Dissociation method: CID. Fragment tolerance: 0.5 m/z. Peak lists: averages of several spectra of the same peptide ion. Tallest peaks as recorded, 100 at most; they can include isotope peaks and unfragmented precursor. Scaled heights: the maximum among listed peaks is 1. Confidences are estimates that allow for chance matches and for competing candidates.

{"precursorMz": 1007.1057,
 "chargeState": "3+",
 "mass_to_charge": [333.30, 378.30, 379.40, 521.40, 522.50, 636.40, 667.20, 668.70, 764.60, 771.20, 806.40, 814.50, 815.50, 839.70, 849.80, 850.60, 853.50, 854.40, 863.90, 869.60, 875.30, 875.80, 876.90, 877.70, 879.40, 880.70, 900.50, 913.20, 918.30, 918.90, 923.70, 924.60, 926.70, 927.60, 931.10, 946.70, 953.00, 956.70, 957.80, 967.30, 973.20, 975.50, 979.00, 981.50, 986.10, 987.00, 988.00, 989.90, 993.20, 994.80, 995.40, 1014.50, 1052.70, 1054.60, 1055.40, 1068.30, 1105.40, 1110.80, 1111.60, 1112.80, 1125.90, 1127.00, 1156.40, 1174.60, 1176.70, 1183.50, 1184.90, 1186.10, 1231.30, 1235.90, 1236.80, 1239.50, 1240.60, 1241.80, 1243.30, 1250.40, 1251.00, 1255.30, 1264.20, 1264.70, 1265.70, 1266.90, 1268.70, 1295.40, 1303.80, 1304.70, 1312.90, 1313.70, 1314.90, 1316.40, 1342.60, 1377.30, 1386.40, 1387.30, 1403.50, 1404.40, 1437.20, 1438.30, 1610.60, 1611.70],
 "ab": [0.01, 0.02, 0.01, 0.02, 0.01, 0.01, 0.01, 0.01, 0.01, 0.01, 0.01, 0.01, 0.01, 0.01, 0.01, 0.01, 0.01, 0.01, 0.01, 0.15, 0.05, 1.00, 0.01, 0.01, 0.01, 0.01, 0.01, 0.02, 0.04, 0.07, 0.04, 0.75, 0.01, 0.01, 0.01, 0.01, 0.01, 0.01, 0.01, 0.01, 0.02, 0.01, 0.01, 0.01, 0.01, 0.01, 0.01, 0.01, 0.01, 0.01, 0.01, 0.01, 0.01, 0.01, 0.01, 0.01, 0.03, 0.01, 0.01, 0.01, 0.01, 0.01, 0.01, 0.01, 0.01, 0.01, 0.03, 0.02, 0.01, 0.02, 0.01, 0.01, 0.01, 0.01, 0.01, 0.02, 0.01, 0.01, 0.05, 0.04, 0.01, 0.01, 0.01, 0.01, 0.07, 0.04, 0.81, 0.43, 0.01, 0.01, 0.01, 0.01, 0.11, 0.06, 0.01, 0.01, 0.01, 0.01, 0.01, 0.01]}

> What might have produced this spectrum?
FTFPGTC(cam)TYVFASHC(cam)NDSYQDFNIK, very strong

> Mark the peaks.
y22-H2O+++	869.60
y22+++	875.80
y15++	923.70
y23+++	924.60
y18++	1105.40
y19++	1184.90
y20++	1235.90
y21++	1264.20
y22++	1312.90
y23++	1386.40